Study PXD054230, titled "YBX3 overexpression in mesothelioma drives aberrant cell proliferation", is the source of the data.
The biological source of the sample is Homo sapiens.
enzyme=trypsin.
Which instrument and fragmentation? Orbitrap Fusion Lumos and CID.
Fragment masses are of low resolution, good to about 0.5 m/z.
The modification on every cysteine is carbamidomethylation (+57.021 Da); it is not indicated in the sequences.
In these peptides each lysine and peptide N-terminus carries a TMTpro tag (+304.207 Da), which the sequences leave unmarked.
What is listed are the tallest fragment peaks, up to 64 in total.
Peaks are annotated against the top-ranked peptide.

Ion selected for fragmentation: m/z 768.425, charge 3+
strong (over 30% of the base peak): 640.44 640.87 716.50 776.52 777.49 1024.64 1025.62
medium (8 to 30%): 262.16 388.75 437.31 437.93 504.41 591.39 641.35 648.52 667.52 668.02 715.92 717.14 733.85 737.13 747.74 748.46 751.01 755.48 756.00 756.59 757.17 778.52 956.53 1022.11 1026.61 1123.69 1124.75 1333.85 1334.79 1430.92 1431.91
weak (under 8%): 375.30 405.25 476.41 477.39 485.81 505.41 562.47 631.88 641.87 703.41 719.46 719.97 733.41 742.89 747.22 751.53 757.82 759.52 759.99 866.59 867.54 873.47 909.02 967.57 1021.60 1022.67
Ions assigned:
  776.52 b(5)
  1024.64 y(9)
  1025.62 y(9) iso1
  777.49 b(5) iso1
  640.44 b(10)++
  715.92 y(13)++
  667.52 y(12)++
  1333.85 y(12)
  1123.69 y(10)
  437.31 b(6)++
  755.48 y(14)-H2O++
  748.46 a(5)
  648.52 b(4)
  262.16 y(2)
  1430.92 y(13)
  873.47 b(6)
  477.39 b(2)
  759.52 b(5)-NH3
  967.57 y(8)
  375.30 y(3)
  866.59 y(7)
  703.41 y(6)
  1021.60 b(17)++
  719.46 b(12)++
  562.47 y(10)++
Top hit: ATGNQPPPLVGTYNTLLSR, 99%
Chemical formula: C96[13C]7H168N26[15N]2O31 | Monoisotopic mass: 2302.2606 Da | Explained intensity: 50% | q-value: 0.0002 | Protein: Discoidin, CUB and LCCL domain-containing protein 2 (DCBLD2, Q96PD2) | Residues: 703-721 | Taxon: Homo sapiens | Observed mass: 2302.253 Da | Order not shown by the fragments: A1-T2, G3-N4, P8-L9, N14-L16, S18-R19